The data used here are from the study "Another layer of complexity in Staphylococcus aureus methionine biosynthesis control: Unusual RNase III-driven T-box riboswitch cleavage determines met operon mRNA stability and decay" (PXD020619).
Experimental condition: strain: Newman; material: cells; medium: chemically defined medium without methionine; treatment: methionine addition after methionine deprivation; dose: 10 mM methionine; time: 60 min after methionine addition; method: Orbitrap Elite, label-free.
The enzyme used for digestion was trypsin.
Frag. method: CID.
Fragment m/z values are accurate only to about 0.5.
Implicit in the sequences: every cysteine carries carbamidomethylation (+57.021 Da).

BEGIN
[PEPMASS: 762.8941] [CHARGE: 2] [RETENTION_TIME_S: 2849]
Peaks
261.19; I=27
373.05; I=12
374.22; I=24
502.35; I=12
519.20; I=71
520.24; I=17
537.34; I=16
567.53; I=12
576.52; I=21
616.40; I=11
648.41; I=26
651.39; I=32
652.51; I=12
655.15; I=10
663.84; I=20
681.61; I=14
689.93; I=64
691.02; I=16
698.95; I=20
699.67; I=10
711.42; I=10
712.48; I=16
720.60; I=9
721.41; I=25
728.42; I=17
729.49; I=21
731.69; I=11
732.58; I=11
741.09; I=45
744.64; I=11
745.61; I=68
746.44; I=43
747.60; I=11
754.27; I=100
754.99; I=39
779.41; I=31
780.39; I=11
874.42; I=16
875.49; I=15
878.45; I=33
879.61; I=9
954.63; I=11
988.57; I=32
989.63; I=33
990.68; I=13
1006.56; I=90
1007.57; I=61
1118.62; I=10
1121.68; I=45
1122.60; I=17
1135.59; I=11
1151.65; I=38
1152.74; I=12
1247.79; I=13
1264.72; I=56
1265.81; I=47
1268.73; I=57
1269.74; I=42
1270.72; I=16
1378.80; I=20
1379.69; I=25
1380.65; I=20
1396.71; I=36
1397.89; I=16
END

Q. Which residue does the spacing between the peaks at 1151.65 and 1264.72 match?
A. A gap of 113.07 fits leucine or isoleucine (L/I), residue mass 113.08.

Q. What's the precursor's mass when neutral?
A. The m/z less the proton mass (1.00728), all multiplied by 2, is 1523.774 Da.

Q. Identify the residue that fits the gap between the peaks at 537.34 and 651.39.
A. Gap of 114.05 observed, consistent with residue mass 114.04 for asparagine (N).

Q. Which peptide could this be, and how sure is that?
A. KQFDQVQNYINK [0.99]

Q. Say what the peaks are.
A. y2 at 261.19; y3 at 374.22; y4 at 537.34; y5 at 651.39; y6 at 779.41; y7 at 878.45; y8 at 1006.56; y9 at 1121.68; y10 at 1268.73; y11 at 1396.71; y11^2 at 698.95; b4 at 519.20; b7 at 874.42; b8 at 988.57; b9 at 1151.65; b9^2 at 576.52; b10 at 1264.72; b11 at 1378.80; y11-NH3 at 1379.69; b4-NH3 at 502.35; b6-H2O at 728.42; b6-NH3 at 729.49; b10-NH3 at 1247.79; b11^2 or y11-H2O^2 at 689.93; parent-H2O^2 at 754.27; b4 iso1 at 520.24; y5 iso1 at 652.51; y6 iso1 at 780.39; y7 iso1 at 879.61; y8 iso1 at 1007.57; y9 iso1 at 1122.60; b9 iso1 at 1152.74; b10 iso1 at 1265.81; y10 iso1 at 1269.74; y11-NH3 iso1 at 1380.65; y11 iso1 at 1397.89

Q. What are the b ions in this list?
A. b4, b7, b8, b9, b10 and b11.

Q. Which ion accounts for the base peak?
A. For m/z 754.27, the assignment is parent-H2O^2: the whole peptide after loss of water.